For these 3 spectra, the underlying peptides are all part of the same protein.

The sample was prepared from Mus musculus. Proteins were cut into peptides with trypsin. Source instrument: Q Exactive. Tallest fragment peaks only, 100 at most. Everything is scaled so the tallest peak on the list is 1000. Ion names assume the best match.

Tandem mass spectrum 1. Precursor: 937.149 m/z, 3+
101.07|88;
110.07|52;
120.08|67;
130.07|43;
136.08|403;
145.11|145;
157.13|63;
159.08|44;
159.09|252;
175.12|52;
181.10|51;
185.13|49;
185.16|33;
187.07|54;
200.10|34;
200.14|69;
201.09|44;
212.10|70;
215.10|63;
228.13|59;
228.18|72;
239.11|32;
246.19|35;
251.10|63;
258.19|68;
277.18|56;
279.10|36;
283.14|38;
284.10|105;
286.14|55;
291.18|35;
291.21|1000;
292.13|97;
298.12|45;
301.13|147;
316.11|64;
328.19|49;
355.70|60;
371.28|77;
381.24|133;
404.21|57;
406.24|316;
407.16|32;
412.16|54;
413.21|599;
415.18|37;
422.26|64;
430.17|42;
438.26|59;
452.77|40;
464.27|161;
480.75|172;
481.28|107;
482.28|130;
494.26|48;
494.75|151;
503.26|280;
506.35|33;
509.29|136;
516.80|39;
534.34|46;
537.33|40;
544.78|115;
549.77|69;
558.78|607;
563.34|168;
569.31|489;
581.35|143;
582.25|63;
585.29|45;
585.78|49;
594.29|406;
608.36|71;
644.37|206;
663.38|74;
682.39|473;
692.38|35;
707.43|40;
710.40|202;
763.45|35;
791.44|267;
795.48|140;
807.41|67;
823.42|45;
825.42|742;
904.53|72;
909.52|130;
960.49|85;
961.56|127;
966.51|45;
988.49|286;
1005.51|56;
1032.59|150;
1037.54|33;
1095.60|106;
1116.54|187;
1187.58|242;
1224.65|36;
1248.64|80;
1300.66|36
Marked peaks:
y1+	291.21
b6+	825.42
b8++	558.78
b6++	413.21
y3+	569.31
y4+	682.39
b9++	594.29
imm Y	136.08
y2+	406.24
b7+	988.49
imm W	159.09
b9+	1187.58
b5+	710.40
b8+	1116.54
b4-H2O+	563.34
b3-H2O+	464.27
b7++	494.75
internal WN	301.13
cleaved tag	145.11
b4+	581.35
y5+	795.48
b2+	381.24
b3+	482.28
y6+	909.52
y7+	1095.60
internal YQ	292.13
imm Q	101.07
a7+	960.49
internal NI-CO	200.14
b8-H2O++	549.77
b6-H2O+	807.41
internal DAE	316.11
internal VD	215.10
internal AI-CO	157.13
internal DY-CO	251.10
b5++	355.70
internal NI	228.13
b6-H2O++	404.21
internal VDA	286.14
internal DA	187.07
internal EWN-H2O	412.16
imm H	110.07
b9-NH3++	585.78
internal AI	185.13
internal IVD	328.19
b9-H2O++	585.29
internal DA-CO	159.08
internal AE	201.09
internal EWN	430.17
internal VDAE	415.18
internal DY	279.10
b10+	1300.66
y8+	1224.65
b4++	291.18
b5-H2O+	692.38
internal QA	200.10
internal HT	239.11
internal DYQ	407.16
Potential peptides: {"[iTRAQ4plex]-VHTVEDYQAIVDAEWNILYDK[iTRAQ4plex]": 0.99}

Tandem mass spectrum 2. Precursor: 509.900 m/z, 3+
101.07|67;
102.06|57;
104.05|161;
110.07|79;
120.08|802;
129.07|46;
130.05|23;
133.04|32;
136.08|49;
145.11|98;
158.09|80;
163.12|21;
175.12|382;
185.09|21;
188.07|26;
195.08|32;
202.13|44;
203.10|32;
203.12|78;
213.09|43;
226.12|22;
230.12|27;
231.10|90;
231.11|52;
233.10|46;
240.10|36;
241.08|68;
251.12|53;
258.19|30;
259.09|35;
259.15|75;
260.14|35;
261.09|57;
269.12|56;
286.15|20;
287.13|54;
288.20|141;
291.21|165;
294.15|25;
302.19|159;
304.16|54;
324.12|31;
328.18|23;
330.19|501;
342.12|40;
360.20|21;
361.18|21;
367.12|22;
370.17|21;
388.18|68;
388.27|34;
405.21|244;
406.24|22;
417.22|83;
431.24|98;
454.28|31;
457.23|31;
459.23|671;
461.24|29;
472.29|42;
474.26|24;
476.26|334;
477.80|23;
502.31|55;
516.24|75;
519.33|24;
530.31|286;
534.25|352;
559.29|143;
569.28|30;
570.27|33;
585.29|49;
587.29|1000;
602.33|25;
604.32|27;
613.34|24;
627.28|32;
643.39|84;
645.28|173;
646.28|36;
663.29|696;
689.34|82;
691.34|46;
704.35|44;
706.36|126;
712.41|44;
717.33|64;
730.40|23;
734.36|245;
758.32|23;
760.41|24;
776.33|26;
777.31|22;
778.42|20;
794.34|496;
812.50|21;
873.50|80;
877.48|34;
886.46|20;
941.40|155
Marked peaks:
b5+	587.29
imm F	120.08
y5+	663.29
b4+	459.23
b3+	330.19
y6+	794.34
y1+	175.12
y4+	534.25
b6+	734.36
y3+	405.21
y5-H2O+	645.28
imm M	104.05
a3+	302.19
y7+	941.40
a5+	559.29
a6+	706.36
cleaved tag	145.11
a4+	431.24
internal ET	231.10
y1-NH3+	158.09
b2+	259.15
y4-H2O+	516.24
y3-NH3+	388.18
internal EE-H2O	241.08
imm Q	101.07
b6-NH3+	717.33
imm E	102.06
internal ME	261.09
y2-NH3+	287.13
y2+	304.16
internal ME-CO	233.10
internal GA	129.07
b1+	202.13
internal ET-H2O	213.09
internal EE	259.09
b5-NH3+	570.27
internal ET-CO	203.10
b5-H2O+	569.28
y6-H2O+	776.33
y6-NH3+	777.31
y2-H2O+	286.15
Potential peptides: {"[iTRAQ4plex]-GGAEQFMEETER": 0.99}

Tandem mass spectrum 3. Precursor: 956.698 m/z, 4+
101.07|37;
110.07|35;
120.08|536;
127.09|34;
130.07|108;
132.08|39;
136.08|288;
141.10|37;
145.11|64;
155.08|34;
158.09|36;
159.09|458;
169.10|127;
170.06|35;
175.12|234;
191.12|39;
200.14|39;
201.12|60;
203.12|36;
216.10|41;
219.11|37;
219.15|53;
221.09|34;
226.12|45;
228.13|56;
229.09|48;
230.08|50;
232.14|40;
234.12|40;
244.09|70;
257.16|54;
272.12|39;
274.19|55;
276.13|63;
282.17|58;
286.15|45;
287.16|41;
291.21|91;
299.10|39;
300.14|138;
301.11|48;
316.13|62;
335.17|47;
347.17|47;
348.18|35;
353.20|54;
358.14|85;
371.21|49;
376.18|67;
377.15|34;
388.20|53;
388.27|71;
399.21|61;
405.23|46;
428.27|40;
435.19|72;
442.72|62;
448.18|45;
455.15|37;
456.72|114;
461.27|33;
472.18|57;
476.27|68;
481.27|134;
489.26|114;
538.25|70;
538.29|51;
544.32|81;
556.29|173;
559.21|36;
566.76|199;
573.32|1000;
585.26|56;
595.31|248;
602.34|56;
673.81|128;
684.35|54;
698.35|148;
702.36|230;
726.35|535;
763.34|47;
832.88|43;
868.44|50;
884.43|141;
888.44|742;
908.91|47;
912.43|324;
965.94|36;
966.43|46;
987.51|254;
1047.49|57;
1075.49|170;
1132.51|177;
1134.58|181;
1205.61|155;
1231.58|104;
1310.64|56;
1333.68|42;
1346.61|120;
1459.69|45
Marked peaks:
y5+	573.32
y7+	888.44
imm F	120.08
b6+	726.35
imm W	159.09
b7+	912.43
imm Y	136.08
y8+	987.51
b5+	595.31
y1+	175.12
y6+	702.36
b9++	566.76
y9+	1134.58
b9+	1132.51
y5-NH3+	556.29
b8+	1075.49
y10+	1205.61
a6+	698.35
a7+	884.43
internal PAM	300.14
b3+	481.27
b11++	673.81
internal PA	169.10
b11+	1346.61
b7++	456.72
b10+	1231.58
internal NNE	358.14
internal YGVD	435.19
b8++	538.25
internal NE	244.09
y4+	476.27
cleaved tag	145.11
internal FQ	276.13
internal WE	316.13
internal PAMV	399.21
b1+	282.17
a8+	1047.49
internal NNEN	472.18
internal IN	228.13
y2+	274.19
y6-H2O+	684.35
b2+	353.20
y2-NH3+	257.16
y3-NH3+	388.20
b4+	538.29
internal DN	230.08
internal ADN	301.11
internal NN	229.09
b15++	908.91
internal FQA	347.17
b16++ M+1	966.43
y3+	405.23
internal VW	286.15
b12+	1459.69
internal ADNF	448.18
y11+	1333.68
y5++	287.16
internal IN-CO	200.14
internal GVD	272.12
internal AF-CO	191.12
imm Q	101.07
internal AF	219.11
internal PA-CO	141.10
y1-NH3+	158.09
b16++	965.94
imm H	110.07
internal YG	221.09
internal DNF	377.15
Potential peptides: {"[iTRAQ4plex]-HAQGGMWYGVDINNENIADNFQAFVWEPAMVR": 0.99}

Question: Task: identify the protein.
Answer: T-complex protein 1 subunit eta (Cct7, P80313).

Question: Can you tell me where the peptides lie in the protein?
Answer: VHTVEDYQAIVDAEWNILYDK (257-277), GGAEQFMEETER (376-387), HAQGGMWYGVDINNENIADNFQAFVWEPAMVR (468-499).

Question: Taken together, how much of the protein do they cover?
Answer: 65 of 544 residues; coverage 12%.